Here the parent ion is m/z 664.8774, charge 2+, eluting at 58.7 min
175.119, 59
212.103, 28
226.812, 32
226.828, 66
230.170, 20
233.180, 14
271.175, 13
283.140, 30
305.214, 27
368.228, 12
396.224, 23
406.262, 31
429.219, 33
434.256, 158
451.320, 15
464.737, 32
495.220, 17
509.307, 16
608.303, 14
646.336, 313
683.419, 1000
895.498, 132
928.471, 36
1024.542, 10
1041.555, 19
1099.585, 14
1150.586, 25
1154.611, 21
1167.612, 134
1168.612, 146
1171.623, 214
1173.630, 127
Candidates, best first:
1) [TMTpro]-EPDPNALLR, probability 99%
Modifications: a TMTpro tag on the N-terminus; Theoretical neutral mass: 1327.7421 Da; Mass error: -1.4 ppm; Cleavages seen: 5 of 8; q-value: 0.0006; Precursor neutral mass: 1327.740 Da
Annotated peaks: 683.419 [y6]; 646.336 [b3]; 434.256 [b1]; 895.498 [y8]; 175.119 [y1]; 928.471 [b6]; 406.262 [a1]; 283.140 [internal PNA]; 212.103 [internal PN]; 305.214 [intact tag]; 396.224 [internal PNAL]; 1041.555 [b7]; 495.220 [internal PDPNA]; 509.307 [internal PNALL]; 608.303 [internal PDPNAL]; 271.175 [y2-NH3]

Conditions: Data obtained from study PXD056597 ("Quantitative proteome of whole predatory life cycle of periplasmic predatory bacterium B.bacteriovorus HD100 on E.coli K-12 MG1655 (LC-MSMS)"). Derived from Bdellovibrio bacteriovorus HD100. Proteins were proteolysed with trypsin. Mass spectrometer: Orbitrap Fusion Lumos.